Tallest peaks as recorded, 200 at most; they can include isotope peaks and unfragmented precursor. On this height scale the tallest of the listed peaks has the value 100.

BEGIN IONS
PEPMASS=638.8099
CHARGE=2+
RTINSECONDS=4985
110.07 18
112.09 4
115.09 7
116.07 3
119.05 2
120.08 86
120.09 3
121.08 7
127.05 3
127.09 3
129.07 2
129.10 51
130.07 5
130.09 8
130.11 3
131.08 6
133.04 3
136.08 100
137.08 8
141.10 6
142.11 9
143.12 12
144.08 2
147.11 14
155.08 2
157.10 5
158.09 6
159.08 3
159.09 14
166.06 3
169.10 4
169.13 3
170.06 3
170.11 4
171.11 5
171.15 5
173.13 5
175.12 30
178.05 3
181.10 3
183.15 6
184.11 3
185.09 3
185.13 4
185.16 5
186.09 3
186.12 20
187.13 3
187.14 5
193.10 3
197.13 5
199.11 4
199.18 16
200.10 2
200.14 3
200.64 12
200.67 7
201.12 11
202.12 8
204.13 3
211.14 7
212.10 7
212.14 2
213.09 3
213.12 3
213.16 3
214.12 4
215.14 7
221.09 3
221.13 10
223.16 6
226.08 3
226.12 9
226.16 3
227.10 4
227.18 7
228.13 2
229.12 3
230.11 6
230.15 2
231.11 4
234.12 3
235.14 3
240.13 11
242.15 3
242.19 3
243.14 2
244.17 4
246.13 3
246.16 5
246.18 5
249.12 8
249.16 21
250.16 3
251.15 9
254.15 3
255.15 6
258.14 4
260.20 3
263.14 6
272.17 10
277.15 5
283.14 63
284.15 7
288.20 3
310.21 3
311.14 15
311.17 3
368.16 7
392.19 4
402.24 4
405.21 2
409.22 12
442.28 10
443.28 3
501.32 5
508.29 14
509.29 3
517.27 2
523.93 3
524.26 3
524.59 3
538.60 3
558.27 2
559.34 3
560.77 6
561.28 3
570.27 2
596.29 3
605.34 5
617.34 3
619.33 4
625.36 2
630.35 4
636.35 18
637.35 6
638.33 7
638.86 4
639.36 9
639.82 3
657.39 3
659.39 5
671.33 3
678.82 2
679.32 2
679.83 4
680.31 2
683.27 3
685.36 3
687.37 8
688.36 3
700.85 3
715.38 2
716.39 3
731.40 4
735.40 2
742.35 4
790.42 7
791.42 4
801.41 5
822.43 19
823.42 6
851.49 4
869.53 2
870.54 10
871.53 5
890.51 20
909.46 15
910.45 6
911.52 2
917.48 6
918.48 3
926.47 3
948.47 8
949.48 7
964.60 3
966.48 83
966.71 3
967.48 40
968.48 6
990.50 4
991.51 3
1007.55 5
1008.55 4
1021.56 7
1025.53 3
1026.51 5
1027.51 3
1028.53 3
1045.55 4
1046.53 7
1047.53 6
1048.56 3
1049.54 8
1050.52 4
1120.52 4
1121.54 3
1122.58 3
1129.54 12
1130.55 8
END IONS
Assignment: FYGSWQVYAR, 0.99
Molecular formula: C62H81N15O15
Explained intensity: 43%
Cleavages seen: 9 of 9
Protein's organism: Tenebrio molitor
Order taken from the database: none
Annotation: Imm-Y 136.08, Imm-F 120.08, y8 966.48, a2 283.14, y8 iso1 967.48, y1 175.12, y6 822.43, y5 636.35, y7 909.46, b2 311.14, Imm-W 159.09, y4 508.29, y3 409.22, y9 1129.54, Imm-Y iso1 137.08, y8-H2O 948.47, y9 iso1 1130.55, y8-H2O iso1 949.48, a2 iso1 284.15, b3 368.16, Imm-F iso1 121.08, y8 iso2 968.48, y1-NH3 158.09, internal VY 263.14, y5 iso1 637.35, y2 246.16, y5-NH3 619.33, Imm-R-NH3 112.09, y3-NH3 392.19, internal YG-CO 193.10, internal QV-CO 200.14, internal YG 221.09, internal VY-CO 235.14, y4 iso1 509.29, internal QV 228.13

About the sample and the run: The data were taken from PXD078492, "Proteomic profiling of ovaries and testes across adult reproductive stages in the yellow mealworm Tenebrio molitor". Biological source: Tenebrio molitor. Sample details: material: ovary; time: 1 days post-eclosion. Digested with trypsin. Mass spectrometer Q Exactive HF, fragmentation HCD.